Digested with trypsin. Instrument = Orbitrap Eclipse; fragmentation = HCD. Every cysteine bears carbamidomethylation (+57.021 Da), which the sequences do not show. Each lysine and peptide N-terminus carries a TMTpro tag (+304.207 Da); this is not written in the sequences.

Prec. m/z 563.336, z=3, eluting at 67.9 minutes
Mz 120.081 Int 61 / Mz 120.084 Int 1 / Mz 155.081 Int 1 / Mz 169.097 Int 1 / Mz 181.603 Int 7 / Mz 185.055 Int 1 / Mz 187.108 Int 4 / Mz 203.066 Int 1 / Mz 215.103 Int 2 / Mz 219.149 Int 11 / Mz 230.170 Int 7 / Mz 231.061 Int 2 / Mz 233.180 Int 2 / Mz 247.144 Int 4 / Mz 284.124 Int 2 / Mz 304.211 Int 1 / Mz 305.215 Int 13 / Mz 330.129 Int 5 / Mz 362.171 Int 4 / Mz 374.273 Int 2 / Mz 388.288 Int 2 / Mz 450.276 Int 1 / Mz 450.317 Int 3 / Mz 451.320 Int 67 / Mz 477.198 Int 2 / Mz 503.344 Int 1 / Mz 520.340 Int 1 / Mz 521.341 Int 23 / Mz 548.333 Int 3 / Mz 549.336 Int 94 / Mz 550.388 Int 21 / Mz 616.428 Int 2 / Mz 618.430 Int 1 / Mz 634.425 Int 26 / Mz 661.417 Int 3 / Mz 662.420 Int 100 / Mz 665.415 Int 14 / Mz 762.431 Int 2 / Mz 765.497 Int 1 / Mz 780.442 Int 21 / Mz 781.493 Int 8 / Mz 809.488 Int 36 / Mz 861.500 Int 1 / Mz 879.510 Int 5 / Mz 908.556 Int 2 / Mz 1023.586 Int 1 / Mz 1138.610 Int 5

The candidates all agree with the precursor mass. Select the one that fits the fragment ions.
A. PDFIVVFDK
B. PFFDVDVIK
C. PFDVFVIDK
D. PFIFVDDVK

Choice D, PFIFVDDVK.

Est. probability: 99%
Labelled peaks:
451.320: y1
550.388: y2
665.415: y3
780.442: y4
879.510: y5
549.336: b2
662.420: b3
809.488: b4
908.556: b5
1023.586: b6
1138.610: b7
762.431: y4-H2O
861.500: y5-H2O
374.273: a1
521.341: a2
634.425: a3
781.493: a4
187.108: VD-CO internal
203.066: DD-CO internal
215.103: VD internal
219.149: FV-CO internal
231.061: DD internal
247.144: FV internal
330.129: VDD internal
362.171: FVD internal
477.198: FVDD internal
120.081: imm F
305.215: tag ion